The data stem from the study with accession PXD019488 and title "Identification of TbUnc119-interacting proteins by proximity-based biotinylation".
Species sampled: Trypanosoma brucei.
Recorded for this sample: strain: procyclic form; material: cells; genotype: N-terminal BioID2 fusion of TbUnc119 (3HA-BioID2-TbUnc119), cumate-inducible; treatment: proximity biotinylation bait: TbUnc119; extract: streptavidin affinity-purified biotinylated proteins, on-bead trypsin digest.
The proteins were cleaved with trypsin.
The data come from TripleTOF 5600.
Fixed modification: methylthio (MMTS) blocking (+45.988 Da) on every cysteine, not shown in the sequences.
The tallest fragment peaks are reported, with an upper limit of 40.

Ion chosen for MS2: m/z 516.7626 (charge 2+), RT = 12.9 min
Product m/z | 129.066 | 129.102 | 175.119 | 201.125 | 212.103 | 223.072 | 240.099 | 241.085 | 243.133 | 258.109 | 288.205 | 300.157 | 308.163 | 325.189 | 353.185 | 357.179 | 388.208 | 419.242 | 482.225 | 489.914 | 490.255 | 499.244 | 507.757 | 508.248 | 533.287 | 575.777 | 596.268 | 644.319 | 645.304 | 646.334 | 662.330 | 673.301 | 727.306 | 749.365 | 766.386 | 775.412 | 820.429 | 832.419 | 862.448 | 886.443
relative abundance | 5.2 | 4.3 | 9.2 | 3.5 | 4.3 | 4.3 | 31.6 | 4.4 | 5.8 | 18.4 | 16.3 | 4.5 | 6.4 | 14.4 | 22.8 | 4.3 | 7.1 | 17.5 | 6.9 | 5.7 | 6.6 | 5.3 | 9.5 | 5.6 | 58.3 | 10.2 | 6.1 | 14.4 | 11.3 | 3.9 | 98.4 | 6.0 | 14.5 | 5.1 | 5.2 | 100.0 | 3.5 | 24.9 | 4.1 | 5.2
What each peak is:
175.119	y_1
240.099	b_2-H2O
241.085	b_2-NH3
243.133	internal-IE
258.109	b_2
288.205	y_2
353.185	b_3-H2O
357.179	internal-IEN
388.208	y_6^2
419.242	y_3
482.225	b_4-H2O
507.757	precursor-H2O^2
508.248	precursor-NH3^2
533.287	y_4
596.268	b_5-H2O
644.319	y_5-H2O
645.304	y_5-NH3
662.330	y_5
727.306	b_6-H2O
775.412	y_6
886.443	y_7-NH3
Assignment: EQIENMIR
Probability correct: 0.99
Modifications: none
Theoretical neutral mass: 1031.5070 Da
Mass error: +3.5 ppm
Matched intensity: 79%
Bond coverage: 6 of 7
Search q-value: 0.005
Source protein: Heat shock 70 kDa protein, mitochondrial, putative (Tb06.4F7.750, Q585X3)
Protein's organism: Trypanosoma brucei
Order not shown by the fragments: E1-Q2